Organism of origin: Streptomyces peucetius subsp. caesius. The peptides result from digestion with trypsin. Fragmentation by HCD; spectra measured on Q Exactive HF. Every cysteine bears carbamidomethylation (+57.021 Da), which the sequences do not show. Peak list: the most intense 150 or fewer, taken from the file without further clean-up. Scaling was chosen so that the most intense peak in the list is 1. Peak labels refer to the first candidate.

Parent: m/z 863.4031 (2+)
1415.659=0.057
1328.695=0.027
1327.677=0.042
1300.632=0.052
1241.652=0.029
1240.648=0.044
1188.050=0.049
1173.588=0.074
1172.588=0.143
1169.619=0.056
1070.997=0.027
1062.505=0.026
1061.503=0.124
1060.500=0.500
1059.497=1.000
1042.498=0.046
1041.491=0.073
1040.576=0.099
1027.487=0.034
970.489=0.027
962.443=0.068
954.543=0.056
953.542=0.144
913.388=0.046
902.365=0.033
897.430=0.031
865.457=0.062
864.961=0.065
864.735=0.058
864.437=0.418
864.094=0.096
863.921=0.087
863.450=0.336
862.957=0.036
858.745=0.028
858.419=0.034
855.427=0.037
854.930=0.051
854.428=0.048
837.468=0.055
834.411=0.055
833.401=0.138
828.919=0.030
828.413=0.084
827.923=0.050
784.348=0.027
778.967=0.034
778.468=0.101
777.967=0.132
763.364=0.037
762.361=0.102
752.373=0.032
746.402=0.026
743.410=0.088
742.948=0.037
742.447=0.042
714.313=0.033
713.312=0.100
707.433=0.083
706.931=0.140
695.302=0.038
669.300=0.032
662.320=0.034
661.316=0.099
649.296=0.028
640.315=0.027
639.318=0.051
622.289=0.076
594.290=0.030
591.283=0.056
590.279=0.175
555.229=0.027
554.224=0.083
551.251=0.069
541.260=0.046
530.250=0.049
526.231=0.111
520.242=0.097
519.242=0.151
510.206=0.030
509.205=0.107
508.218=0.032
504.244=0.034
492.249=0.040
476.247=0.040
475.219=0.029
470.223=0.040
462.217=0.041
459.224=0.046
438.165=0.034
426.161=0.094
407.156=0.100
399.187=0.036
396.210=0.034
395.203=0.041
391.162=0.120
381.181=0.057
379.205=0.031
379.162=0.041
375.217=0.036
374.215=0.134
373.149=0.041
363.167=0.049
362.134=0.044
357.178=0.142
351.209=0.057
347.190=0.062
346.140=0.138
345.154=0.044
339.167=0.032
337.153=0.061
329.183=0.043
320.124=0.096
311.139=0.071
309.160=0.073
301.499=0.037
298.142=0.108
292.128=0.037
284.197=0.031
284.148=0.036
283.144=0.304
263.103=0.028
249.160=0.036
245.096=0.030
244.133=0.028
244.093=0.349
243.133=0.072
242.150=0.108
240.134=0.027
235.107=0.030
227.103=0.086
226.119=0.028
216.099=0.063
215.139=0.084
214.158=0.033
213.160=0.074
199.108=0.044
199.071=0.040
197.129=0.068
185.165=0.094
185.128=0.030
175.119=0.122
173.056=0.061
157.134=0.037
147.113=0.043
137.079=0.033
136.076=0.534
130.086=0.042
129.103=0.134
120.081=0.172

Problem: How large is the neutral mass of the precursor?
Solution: Result 1724.792 Da; calc: (m/z − 1.00728) × 2.

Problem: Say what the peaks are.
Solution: y1 147.113, y3 347.190, y4 462.217, y5 519.242, y6 590.279, y7 661.316, y8 762.361, y9 833.401, y10 962.443, y11 1059.497, y11++ 530.250, y12 1172.588, y14 1300.632, y15 1415.659, b2 311.139, b3 426.161, b5 554.224, y1-H2O 129.103, y1-NH3 130.086, y3-H2O 329.183, y11-H2O 1041.491, b6-H2O 649.296, a2 283.144, a5 526.231, internal AL-CO 157.134, internal DG 173.056, internal AL 185.128, internal PE-CO 199.108, internal PE 227.103, internal FD-CO 235.107, internal GAL 242.150, internal DGA 244.093, internal FD 263.103, internal PEA 298.142, internal FDG 320.124, internal DGAL 357.178, internal FDGA 391.162, internal PEAT 399.187, internal PEATA 470.223, internal PEATAA 541.260, Imm-F 120.081, Imm-Y 136.076, Imm-Y isotope 137.079, internal DGA isotope 245.096, a2 isotope 284.148, y5 isotope 520.242, b5 isotope 555.229, y6 isotope 591.283, y7 isotope 662.320, y8 isotope 763.364, y9 isotope 834.411, y11-H2O isotope 1042.498, y11 isotope 1060.500, y11 2nd isotope 1061.503, y11 3rd isotope 1062.505, y12 isotope 1173.588

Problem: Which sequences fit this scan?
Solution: YFDGALPEATAAGDAEK [99%]

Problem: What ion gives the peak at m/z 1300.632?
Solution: m/z 1300.632 corresponds to y14, i.e. the last 14 residues (GALPEATAAGDAEK), charge 1+.